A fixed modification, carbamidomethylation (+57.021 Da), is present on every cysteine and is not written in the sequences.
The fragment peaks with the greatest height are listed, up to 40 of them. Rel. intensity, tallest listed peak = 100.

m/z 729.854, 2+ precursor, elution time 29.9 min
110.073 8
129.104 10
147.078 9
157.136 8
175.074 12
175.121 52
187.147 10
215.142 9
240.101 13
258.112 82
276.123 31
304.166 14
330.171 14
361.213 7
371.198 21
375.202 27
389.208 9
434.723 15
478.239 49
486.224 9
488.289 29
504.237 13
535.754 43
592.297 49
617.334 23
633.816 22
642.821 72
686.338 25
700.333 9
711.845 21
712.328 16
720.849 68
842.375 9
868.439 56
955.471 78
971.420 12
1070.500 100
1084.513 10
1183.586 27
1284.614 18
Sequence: SSTLDSHNELAER
Assignment confidence: firm
Alternative assignments: none
Explained intensity: 91%
Cleavages seen: 11 of 12
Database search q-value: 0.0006
Protein: Large ribosomal subunit assembly factor BipA (typA, A0A2R8A0V0)
Location: 31-43
Taxon: Carnobacterium divergens
Observed mass: 1457.693 Da
Peak assignments:
| m/z | ion |
|---|---|
| 110.073 | immonium H |
| 147.078 | a2 |
| 175.074 | b2 |
| 175.121 | y1 |
| 187.147 | TL-CO internal |
| 215.142 | TL internal |
| 258.112 | b3-H2O |
| 276.123 | b3 |
| 304.166 | y2 |
| 330.171 | TLD internal |
| 361.213 | a4 |
| 371.198 | b4-H2O |
| 375.202 | y3 |
| 389.208 | b4 |
| 434.723 | y7++ |
| 478.239 | y8++ |
| 486.224 | b5-H2O |
| 488.289 | y4 |
| 504.237 | b5 |
| 535.754 | y9++ |
| 592.297 | y10++ |
| 617.334 | y5 |
| 633.816 | y11-H2O++ |
| 642.821 | y11++ |
| 686.338 | y12++ |
| 720.849 | prec-H2O++ |
| 842.375 | b8 |
| 868.439 | y7 |
| 955.471 | y8 |
| 971.420 | b9 |
| 1070.500 | y9 |
| 1084.513 | b10 |
| 1183.586 | y10 |

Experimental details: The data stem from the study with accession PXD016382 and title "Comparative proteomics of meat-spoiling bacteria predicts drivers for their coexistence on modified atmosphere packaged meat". The proteins underwent trypsin digestion. The measurements used Q Exactive HF-X as the mass spectrometer and HCD for fragmentation.